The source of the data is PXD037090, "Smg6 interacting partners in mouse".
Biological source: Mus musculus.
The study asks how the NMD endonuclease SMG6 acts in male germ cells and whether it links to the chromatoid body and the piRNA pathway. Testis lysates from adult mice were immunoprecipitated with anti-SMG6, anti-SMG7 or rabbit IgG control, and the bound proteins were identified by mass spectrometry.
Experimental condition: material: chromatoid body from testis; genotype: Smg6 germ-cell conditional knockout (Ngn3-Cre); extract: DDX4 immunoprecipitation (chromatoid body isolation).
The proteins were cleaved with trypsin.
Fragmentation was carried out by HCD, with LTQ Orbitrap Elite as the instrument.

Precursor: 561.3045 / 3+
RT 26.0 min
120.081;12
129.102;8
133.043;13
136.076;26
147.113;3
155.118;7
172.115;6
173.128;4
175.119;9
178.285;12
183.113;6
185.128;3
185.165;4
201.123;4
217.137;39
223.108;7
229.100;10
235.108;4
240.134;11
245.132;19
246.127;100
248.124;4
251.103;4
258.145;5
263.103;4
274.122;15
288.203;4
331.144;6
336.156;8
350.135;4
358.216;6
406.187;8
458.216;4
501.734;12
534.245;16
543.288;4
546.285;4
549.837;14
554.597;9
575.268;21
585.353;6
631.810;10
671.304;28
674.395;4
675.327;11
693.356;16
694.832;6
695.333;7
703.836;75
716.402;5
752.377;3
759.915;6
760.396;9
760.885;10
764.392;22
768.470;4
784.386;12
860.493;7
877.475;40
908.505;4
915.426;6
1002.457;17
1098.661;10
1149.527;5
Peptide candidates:
1. YSDFAPSLLQVWKK [90%]
Molecular formula: C81H120N18O21
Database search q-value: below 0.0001
Protein: Regulator of nonsense transcripts 2 (Upf2, A2AT37)
Precursor neutral mass: 1680.892 Da
Identified fragments: 136.076 (imm Y); 549.837 (y9^2); 120.081 (imm F); 1098.661 (y9); 129.102 (y1-H2O); 223.108 (a2); 759.915 (y13^2); 585.353 (y10^2); 716.402 (y12^2); 251.103 (b2); 147.113 (y1)
Probably mixed in: C[Carbamidomethyl]LGSLFSMLHQAC[Carbamidomethyl]R (3+, m/z 560.60): 175.119 (y1); 274.122 (b2); 331.144 (b3); 406.187 (y3); 534.245 (y4); 671.304 (y5); 784.386 (y6); 915.426 (y7); 1002.457 (y8); 1149.527 (y9)